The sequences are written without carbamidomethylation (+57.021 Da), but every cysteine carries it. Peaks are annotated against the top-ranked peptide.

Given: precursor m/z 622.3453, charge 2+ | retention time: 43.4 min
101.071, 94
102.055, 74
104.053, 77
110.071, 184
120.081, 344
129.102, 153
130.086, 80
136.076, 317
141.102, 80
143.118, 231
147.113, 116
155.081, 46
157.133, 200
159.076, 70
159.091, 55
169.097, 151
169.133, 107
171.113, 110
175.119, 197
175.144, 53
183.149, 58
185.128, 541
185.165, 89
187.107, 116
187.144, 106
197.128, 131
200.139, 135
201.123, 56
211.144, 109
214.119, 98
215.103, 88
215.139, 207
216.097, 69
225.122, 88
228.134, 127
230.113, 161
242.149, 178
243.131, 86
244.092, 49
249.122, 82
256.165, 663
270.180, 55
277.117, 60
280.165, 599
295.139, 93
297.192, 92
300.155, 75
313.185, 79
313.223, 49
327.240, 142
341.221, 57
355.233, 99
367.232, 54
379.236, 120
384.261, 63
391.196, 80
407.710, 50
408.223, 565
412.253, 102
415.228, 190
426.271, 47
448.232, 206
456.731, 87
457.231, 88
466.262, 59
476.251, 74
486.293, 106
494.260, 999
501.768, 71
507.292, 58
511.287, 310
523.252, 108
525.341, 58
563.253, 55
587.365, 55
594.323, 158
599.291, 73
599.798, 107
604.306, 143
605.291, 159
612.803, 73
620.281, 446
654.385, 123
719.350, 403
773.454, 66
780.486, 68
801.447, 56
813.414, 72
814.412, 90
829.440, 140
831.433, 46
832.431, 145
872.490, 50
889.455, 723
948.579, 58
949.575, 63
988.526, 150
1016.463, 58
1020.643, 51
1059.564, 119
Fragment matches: y1 +R at 175.119; y3 +LC at 448.232; y4 +D at 563.253; y5 +G at 620.281; y6 +V at 719.350; y7 +L at 832.431; y8 +G at 889.455; y9 +V at 988.526; y10 +A at 1059.564; b2 +LA at 185.128; b3 +A at 256.165; b4 +V at 355.233; b5 +G at 412.253; b6 +L at 525.341; a2 at 157.133; a4 at 327.240; a5 at 384.261; int AVG at 228.134; int AAV at 242.149; int VGL at 270.180
Top candidate: LAAVGLVGDLCR (confidence 99%)
Modified residues: only the fixed ones
Monoisotopic mass: 1242.6754 Da
Share of listed intensity explained: 32%
Cleavages seen: 9 of 11
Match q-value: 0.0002
From protein: Importin subunit beta-1 (KPNB1, Q14974)
Taxon: Homo sapiens
Neutral mass: 1242.676 Da
Peptide ends: one end was not made by the enzyme

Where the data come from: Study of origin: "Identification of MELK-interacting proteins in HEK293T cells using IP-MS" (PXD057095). Sample from Homo sapiens. Experimental condition: strain: HEK293T; material: cell lysate; extract: anti-FLAG immunoprecipitate, 3×FLAG peptide eluate; time: 48 h after transfection. Enzyme: trypsin. The measurements used Q Exactive HF as the mass spectrometer and HCD for fragmentation.